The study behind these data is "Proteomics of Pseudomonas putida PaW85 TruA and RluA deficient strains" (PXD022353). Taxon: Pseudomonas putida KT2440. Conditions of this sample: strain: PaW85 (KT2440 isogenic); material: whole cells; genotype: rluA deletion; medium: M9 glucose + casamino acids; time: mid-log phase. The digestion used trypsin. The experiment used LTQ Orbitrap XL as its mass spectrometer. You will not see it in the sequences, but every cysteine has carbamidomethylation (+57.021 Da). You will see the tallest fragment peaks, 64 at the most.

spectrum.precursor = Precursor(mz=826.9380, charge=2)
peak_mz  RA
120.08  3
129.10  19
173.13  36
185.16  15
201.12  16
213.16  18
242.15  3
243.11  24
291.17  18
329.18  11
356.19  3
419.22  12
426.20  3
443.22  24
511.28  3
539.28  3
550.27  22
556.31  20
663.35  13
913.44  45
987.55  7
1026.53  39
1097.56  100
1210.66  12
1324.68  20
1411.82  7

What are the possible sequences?
  SLQNIALSYLMQSGK (confidence 99%)

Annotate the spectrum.
y10+ = 1097.56; y8+ = 913.44; y9+ = 1026.53; a2+ = 173.13; b4+ = 443.22; QN internal = 243.11; y5+ = 550.27; b5+ = 556.31; y12+ = 1324.68; y1-H2O+ = 129.10; y3+ = 291.17; b2+ = 201.12; y6+ = 663.35; y4+ = 419.22; b3+ = 329.18; LQN internal = 356.19; b5-NH3+ = 539.28; b4-NH3+ = 426.20; LQ internal = 242.15